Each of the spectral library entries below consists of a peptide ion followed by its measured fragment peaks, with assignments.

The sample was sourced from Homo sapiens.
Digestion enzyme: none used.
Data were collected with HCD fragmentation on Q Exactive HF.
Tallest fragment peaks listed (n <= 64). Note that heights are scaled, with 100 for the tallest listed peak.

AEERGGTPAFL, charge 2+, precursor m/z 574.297
84.046=4 immonium E-H2O
84.082=17
86.098=55 immonium L/I
101.072=4
102.056=5 immonium E
110.073=6
112.088=3 immonium R-NH3
115.088=7
120.082=100 immonium F
123.118=3
129.104=34
132.103=23 y1
136.077=5
141.104=5 internal PA-CO
143.083=3
157.135=16
159.078=4 internal GT
159.093=18
169.099=8 internal PA
170.061=3
173.094=3 a2
173.130=4
185.130=5
187.073=6
187.146=3
201.089=3 b2
201.125=3
202.109=3
214.338=5
219.136=4
256.095=3
260.199=4
279.173=25 y2
286.154=4 internal ER
316.169=3 internal PAF
390.688=4 b8-H2O++
399.695=6 b8++
402.249=3
421.214=4
426.207=3 b9-H2O++
429.161=3
435.213=4 b9++
447.264=3 y4
473.214=4
493.189=3
531.293=3
558.813=6
572.347=3
576.824=3
605.346=3
646.321=6
657.302=3
673.330=3 a7
683.316=3 b7-H2O
701.328=11 b7
712.337=6
775.364=4
776.336=7
841.423=15 a9
869.418=41 b9
889.417=3
962.448=9
988.489=4 a10
1016.488=5 b10
How sure: very strong

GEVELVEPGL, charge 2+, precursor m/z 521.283
72.082=26 immonium V
73.048=8
84.046=6 immonium E-H2O
84.082=12
86.098=100 immonium L/I
87.045=5
88.041=4
89.061=29
91.058=8
102.056=17 immonium E
120.082=26
129.103=14
132.103=44 y1
133.087=26
136.077=5
141.067=5
143.119=8
149.046=16
155.083=8
159.078=7 a2
167.057=26
168.057=3
169.054=7
173.094=16
173.130=9
175.073=4
177.114=8
187.073=11 b2
187.110=5
189.125=22 y2
199.110=3
199.182=6
201.089=15
201.125=10
209.094=7
213.035=5
213.050=14
214.704=3
215.141=5
219.136=17
223.065=11
225.045=4
229.120=10
239.097=5
241.094=3
243.137=11
277.120=5
281.053=11
283.050=10
286.142=5 b3
286.178=16 y3
299.064=49
301.061=52
302.100=5
312.159=3
316.153=3
344.978=9
346.977=14
351.206=3
359.032=4
361.029=11
392.149=7
415.187=3 b4
417.038=18
How sure: very strong